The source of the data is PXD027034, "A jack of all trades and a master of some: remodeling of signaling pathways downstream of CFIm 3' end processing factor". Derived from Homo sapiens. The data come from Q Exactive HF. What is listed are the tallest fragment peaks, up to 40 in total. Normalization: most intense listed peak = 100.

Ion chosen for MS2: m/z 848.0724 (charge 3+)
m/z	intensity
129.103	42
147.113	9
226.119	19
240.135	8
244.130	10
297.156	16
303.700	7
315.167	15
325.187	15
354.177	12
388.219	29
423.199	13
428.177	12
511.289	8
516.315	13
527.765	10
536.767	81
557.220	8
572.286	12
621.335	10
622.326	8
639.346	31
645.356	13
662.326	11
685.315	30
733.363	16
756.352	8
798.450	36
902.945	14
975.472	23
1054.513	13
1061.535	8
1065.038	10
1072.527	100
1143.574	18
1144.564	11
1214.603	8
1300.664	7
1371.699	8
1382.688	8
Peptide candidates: no reliable match
Observed mass: 2541.195 Da